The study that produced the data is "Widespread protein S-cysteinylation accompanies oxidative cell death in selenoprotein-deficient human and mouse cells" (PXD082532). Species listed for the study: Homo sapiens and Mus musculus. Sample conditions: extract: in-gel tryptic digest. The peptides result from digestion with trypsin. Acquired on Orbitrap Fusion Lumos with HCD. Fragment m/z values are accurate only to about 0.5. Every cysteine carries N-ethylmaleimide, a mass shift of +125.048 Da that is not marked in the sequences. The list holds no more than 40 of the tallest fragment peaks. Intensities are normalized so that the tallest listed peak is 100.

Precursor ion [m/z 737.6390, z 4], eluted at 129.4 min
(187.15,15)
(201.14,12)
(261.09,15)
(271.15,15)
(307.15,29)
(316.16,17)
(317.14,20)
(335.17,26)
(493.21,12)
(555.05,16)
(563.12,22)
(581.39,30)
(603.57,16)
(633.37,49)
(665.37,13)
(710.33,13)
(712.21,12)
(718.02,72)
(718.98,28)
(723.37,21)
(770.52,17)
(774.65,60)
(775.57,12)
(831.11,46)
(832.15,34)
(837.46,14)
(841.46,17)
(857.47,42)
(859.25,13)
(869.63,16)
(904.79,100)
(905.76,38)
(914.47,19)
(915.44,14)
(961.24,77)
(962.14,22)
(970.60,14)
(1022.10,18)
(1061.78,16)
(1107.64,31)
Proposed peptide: (ac)-EYYTLDSILFLLNNVHLSHPVYVR (more likely than not, 80%)
Observed mass: 2946.527 Da
Labelled peaks: {"a2": 307.15, "b2-H2O or y5^2": 317.14, "b2": 335.17, "y15^3": 603.57, "y5": 633.37, "b5": 712.21, "y12^2": 718.02, "y6": 770.52, "y13^2": 774.65, "y14^2": 831.11, "y7": 857.47, "y15^2": 904.79, "b7": 914.47, "b7 M+1": 915.44, "y16^2": 961.24, "y8": 970.60, "y9": 1107.64}